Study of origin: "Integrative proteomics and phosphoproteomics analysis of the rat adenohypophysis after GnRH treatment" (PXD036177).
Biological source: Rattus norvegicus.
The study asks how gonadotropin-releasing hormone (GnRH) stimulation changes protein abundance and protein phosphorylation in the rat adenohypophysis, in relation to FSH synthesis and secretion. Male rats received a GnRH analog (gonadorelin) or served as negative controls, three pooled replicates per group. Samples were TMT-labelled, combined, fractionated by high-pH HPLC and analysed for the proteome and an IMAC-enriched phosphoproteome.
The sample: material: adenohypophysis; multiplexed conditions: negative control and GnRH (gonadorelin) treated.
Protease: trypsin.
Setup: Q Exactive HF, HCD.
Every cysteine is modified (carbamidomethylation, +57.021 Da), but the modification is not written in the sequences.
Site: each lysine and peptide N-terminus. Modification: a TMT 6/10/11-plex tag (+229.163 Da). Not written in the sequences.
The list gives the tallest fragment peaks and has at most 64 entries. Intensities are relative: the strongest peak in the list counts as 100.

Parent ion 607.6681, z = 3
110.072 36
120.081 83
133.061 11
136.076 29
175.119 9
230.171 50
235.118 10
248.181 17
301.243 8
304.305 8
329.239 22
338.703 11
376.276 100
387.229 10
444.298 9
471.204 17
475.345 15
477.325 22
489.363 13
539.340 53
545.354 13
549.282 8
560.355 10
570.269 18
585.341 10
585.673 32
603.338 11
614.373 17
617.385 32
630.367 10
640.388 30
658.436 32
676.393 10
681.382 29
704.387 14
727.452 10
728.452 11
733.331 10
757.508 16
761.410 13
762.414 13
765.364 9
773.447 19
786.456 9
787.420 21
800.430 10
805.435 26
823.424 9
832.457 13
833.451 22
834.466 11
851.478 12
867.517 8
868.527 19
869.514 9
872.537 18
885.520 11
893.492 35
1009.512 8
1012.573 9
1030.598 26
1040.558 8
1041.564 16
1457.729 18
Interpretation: EMLTTFGTATYK (very high)
PTMs: only the fixed ones
Error: +1.6 ppm
Explained intensity: 36%
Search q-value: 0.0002
Measured neutral mass: 1819.982 Da
Assigned peaks:
* 376.276 = y1
* 120.081 = imm F
* 539.340 = y2
* 230.171 = whole tag
* 640.388 = y3
* 136.076 = imm Y
* 805.435 = b5
* 787.420 = b5-H2O
* 704.387 = b4
* 851.478 = y6-H2O
* 603.338 = b3
* 676.393 = a4